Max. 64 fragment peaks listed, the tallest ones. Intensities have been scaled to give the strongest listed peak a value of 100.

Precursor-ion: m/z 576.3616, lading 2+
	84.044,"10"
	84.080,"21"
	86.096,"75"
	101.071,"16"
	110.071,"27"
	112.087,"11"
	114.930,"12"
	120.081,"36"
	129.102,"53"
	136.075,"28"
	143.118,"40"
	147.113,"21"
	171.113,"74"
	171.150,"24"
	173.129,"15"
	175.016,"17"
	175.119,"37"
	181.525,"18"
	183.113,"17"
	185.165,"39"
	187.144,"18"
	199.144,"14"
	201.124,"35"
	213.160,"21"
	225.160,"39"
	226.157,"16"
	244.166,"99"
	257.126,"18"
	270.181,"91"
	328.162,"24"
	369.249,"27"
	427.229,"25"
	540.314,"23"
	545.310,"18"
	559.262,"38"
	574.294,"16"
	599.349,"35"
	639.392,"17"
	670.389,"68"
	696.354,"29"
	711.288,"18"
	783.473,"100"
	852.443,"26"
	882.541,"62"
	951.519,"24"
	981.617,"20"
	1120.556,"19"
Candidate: VAVVIAGQAVPK (prob. 0.99)
PTMs: none | Mass error: +1.1 ppm | Explained intensity: 63% | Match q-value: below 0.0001 | Stretches of unproven order: V1-A2, G7-V10
Interpreted peaks: y1 (147.11), y2 (244.17), y6 (599.35), y7 (670.39), y8 (783.47), y9 (882.54), y10 (981.62), b2 (171.11), b3 (270.18), b4 (369.25), y1-18 (129.10), y2-18 (226.16), a2 (143.12), internal-VV-28 (171.15), internal-VI-28 (185.17), internal-VV (199.14), internal-VI (213.16), internal-AGQ (257.13), internal-AGQA (328.16), immonium Q-17 (84.04), immonium K-17 (84.08), immonium L/I (86.10), immonium Q (101.07)

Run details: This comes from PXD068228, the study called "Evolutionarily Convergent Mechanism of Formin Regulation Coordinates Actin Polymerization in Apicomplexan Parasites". The sample is from Toxoplasma gondii ME49. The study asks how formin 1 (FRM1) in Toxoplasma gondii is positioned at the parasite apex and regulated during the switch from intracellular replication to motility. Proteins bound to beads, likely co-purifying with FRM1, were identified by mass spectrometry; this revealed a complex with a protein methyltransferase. Sample details: strain: ME49; extract: in-gel tryptic digest. Protease: trypsin. Acquisition was done on Orbitrap Eclipse.